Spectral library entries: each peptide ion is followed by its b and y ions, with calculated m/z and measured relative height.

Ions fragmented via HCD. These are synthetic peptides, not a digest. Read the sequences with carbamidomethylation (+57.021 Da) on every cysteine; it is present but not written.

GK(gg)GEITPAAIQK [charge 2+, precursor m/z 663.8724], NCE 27
147.113 4 y1
275.171 12 y2
300.167 34 b2
357.188 6 b3
388.255 8 y3
459.293 6 y4
486.231 10 b4
530.330 2 y5
599.315 15 b5
627.382 48 y6
635.362 12 y11++
700.362 17 b6
728.430 38 y7
841.514 28 y8
868.452 3 b8
939.489 7 b9
970.557 12 y9
1027.578 100 y10
1052.573 9 b10
1180.632 3 b11

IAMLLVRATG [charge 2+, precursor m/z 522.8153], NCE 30
177.087 3 y2
185.128 63 b2
308.692 2 y6++
316.169 37 b3
365.235 3 y7++
404.225 16 y4
429.253 12 b4
430.755 5 y8++
503.294 56 y5
542.337 2 b5
616.378 100 y6
729.462 70 y7
797.507 5 b7
860.502 87 y8
868.544 4 b8
931.539 44 y9

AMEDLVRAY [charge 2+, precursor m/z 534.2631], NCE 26
182.081 12 y1
203.085 45 b2
253.118 9 y2
311.190 2 y5++
332.127 9 b3
408.208 4 b7++
409.219 37 y3
433.224 5 y7++
443.726 2 b8++
447.154 9 b4
498.745 14 y8++
508.288 40 y4
560.238 7 b5
621.372 22 y5
659.307 2 b6
736.399 51 y6
815.408 8 b7
865.441 100 y7
886.445 5 b8
996.482 3 y8

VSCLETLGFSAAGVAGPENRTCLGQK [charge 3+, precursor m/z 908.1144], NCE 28
147.113 12 y1
332.193 6 y3
347.138 15 b3
460.222 12 b4
630.312 9 y11++
665.830 15 y12++
743.875 15 y14++
779.394 15 y15++
803.397 9 b7
814.912 15 y16++
858.428 39 y17++
931.963 21 y18++
960.473 100 y19++
1017.015 33 y20++
1067.539 52 y21++
1132.060 45 y22++
1188.602 15 y23++
1202.595 18 y10
1259.616 30 y11
1330.653 27 y12
1486.743 9 y14